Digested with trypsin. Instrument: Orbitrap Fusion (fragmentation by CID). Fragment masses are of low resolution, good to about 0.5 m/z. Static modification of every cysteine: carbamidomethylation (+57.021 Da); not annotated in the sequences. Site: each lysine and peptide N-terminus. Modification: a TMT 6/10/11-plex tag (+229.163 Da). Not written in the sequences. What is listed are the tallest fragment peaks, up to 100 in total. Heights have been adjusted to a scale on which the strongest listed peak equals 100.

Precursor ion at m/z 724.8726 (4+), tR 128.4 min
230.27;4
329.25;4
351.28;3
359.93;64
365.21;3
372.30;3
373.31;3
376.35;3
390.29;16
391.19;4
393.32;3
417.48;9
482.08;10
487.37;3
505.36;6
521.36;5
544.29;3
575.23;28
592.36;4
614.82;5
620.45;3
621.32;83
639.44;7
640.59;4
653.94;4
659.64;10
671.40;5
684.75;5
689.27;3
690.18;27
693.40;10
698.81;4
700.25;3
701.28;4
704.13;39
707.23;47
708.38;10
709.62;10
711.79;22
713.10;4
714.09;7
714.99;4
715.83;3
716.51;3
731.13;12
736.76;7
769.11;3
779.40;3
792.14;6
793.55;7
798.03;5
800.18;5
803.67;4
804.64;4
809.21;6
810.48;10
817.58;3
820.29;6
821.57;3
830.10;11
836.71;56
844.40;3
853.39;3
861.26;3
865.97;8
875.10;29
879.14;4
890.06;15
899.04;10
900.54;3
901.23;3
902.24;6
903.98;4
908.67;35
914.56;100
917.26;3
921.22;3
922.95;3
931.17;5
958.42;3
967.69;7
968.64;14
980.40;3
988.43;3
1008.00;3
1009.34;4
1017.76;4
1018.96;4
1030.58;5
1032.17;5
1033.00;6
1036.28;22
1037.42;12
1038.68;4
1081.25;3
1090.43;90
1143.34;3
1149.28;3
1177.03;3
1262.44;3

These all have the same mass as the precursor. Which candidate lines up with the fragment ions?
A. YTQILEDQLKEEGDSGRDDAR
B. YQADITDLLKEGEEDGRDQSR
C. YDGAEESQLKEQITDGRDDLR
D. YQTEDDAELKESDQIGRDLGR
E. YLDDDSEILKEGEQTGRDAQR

(B)
Matching the b and y ions to the spectrum gives 6 for A, 34 for B, 7 for C, 10 for D and 13 for E.

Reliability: confident
Marked peaks: 359.93 y6 2+, 365.21 a1, 390.29 y3, 391.19 y3 13C, 417.48 y7 2+, 482.08 y8 2+, 592.36 b3, 621.32 y14 3+, 659.64 y15 3+, 689.27 b4-H2O, 690.18 b4-NH3, 707.23 b4, 708.38 b4 13C, 810.48 b10 2+, 820.29 b5, 836.71 b18 3+, 875.10 b11 2+, 988.43 y15 2+, 1036.28 b7, 1037.42 b7 13C, 1090.43 b15 2+, 1262.44 b9